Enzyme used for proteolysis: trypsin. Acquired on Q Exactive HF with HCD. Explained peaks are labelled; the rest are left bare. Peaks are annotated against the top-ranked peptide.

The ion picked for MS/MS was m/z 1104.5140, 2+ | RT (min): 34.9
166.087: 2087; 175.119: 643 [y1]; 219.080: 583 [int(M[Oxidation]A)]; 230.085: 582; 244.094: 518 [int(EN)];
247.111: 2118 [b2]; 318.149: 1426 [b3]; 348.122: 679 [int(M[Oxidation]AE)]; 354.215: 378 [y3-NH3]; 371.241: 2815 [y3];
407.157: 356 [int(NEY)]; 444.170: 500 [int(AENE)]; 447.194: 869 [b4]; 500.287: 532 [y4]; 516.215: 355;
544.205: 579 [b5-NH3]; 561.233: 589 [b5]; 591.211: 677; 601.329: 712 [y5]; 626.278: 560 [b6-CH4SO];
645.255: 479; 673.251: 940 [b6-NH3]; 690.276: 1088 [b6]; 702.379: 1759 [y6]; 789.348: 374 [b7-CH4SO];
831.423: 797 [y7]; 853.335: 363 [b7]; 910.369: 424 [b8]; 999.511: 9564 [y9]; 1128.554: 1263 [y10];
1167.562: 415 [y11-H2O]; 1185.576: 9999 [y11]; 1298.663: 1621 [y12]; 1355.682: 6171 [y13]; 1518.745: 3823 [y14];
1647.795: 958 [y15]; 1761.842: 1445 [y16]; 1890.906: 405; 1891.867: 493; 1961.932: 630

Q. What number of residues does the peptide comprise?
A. Residue count: 20.

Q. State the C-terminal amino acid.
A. Arginine, symbol R.

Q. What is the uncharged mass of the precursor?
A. Subtract 1.00728 from the m/z and multiply the result by 2: 2207.013 Da.

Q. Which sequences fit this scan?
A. VM[Oxidation]AENEYGIGEPAETTEPVR
ID confidence: very high